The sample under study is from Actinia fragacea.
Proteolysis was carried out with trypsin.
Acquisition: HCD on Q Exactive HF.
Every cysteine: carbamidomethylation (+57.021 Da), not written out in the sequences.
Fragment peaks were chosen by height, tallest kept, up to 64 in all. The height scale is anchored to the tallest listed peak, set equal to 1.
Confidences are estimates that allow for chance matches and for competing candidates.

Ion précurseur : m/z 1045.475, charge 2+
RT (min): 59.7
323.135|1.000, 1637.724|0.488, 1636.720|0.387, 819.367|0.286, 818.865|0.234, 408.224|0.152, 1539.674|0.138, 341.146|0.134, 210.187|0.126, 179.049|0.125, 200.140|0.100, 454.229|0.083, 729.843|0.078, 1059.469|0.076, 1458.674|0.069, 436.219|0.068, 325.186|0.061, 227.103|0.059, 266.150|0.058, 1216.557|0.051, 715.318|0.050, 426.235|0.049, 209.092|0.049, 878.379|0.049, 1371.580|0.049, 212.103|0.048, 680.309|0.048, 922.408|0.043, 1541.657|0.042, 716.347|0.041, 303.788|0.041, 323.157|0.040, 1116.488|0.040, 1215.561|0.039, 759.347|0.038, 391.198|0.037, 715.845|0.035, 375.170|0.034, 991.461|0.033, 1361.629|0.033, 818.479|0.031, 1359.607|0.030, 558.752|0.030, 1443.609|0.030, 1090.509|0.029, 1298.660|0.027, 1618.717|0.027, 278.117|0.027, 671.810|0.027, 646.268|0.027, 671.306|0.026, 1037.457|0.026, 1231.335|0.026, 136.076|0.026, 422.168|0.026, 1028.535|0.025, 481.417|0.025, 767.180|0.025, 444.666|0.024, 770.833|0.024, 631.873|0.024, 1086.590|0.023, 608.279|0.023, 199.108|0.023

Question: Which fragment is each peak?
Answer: 179.05 y1 +C | 278.12 y2 +V | 422.17 y4 +SG | 715.32 y7 +HGV | 878.38 y8 +Y | 991.46 y9 +I | 1371.58 y12 +GCY | 1539.67 y14 +PA | 1636.72 y15 +P | 818.87 y15++ | 227.10 b2 +EP | 341.15 b3 +N | 454.23 b4 +L | 1618.72 y15-H2O | 209.09 b2-H2O | 323.14 b3-H2O | 436.22 b4-H2O | 199.11 a2 | 426.24 a4 | 212.10 internal-PN | 266.15 internal-PPA | 325.19 internal-PNL | 646.27 internal-PPAGCY | 136.08 imm Y | 819.37 y15++ M+1 | 1637.72 y15 M+1

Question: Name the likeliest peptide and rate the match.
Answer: EPNLPPAGCYIYHGVSGVC [99%]

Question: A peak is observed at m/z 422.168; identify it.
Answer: At m/z 422.168 the ion is y4, which denotes the last 4 residues (SGVC), charge 1+.